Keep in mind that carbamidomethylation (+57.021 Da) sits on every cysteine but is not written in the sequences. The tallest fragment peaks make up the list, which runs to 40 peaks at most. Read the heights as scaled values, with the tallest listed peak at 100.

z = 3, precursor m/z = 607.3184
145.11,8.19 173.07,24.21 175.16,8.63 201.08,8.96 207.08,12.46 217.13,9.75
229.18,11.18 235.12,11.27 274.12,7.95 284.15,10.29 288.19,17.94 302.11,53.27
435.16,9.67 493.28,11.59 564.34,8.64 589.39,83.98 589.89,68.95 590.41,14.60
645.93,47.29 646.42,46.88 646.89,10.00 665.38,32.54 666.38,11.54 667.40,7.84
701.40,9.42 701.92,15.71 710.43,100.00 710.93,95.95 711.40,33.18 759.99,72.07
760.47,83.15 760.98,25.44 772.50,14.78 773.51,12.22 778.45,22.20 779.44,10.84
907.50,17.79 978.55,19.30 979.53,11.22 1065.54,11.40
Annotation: 175.16 y1 +R, 288.19 y4^2 +PFR, 589.39 y10^2, 645.93 y11^2 +L, 710.43 y12^2 +E, 759.99 y13^2 +V, 173.07 b2 +DG, 302.11 b3 +E, 701.40 y12-H2O^2, 284.15 b3-H2O, 145.11 a2, 274.12 a3
Putative IDs:
  DGEVELPAVFSTPFRR | 90%
Modified residues: none; Chemical formula: C82H126N22O25; Calculated monoisotopic mass: 1818.9264 Da; Error: +3.8 ppm; Intensity explained: 41%; Cleavages seen: 7 of 15; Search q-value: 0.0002; Protein: Large ribosomal subunit protein uL4 (rpl4, A9A5J3); Location: 14-29; Protein's organism: Nitrosopumilus maritimus; Order not shown by the fragments: D1-G2, P7-T12, P13-R15

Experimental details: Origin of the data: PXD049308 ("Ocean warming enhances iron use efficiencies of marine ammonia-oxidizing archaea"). Source species: Nitrosopumilus maritimus SCM1. Digestion: trypsin. The instrument in this experiment was Orbitrap Fusion. Fragments were measured at unit resolution, so match them within 0.5 m/z.